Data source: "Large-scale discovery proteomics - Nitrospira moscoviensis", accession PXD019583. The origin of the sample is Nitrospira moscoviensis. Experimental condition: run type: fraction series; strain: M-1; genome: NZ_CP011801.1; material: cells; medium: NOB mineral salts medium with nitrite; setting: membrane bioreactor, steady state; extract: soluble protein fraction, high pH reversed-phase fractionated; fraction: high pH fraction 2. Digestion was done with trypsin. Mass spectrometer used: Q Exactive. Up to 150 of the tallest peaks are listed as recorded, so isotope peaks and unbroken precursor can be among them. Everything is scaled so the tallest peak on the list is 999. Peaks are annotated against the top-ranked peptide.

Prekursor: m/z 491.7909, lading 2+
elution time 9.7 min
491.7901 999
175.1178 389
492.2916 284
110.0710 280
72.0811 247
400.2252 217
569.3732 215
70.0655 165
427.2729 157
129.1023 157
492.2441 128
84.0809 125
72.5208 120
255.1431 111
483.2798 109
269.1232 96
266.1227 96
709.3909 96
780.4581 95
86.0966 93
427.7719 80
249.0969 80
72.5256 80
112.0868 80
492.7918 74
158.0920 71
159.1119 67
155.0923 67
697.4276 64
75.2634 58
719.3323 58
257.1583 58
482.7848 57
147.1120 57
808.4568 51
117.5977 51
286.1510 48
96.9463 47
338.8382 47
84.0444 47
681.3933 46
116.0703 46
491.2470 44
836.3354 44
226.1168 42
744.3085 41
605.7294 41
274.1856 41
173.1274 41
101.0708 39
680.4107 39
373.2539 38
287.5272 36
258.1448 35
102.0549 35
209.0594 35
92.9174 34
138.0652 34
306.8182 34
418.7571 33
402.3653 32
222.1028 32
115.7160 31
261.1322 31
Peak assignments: 175.1178 (y1 +R); 274.1856 (y2 +V); 373.2539 (y3 +V); 569.3732 (y5 +PV); 697.4276 (y6 +Q); 427.2729 (y7^2 +R); 286.1510 (b2 +ER); 709.3909 (b6); 808.4568 (b7 +V); 158.0920 (y1-NH3); 257.1583 (y2-NH3); 680.4107 (y6-NH3); 418.7571 (y7-NH3^2); 269.1232 (b2-NH3); 102.0549 (a1); 482.7848 (prec-H2O^2); 483.2798 (prec-NH3^2); 491.7901 (prec^2); 226.1168 (internal-QP); 70.0655 (imm P); 72.0811 (imm V); 84.0444 (imm E-H2O); 101.0708 (imm Q); 112.0868 (imm R-NH3); 427.7719 (y7^2 13C); 492.2916 (prec^2 13C); 492.7918 (prec^2 13C2)
Ranked matches:
* ERQPVVVR (0.99)
Elemental formula: C42H75N15O12
Precursor mass error: -4.8 ppm
Explained intensity: 58%
Bonds covered: 6 of 7
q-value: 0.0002
Protein's organism: Nitrospira moscoviensis
Observed mass: 981.567 Da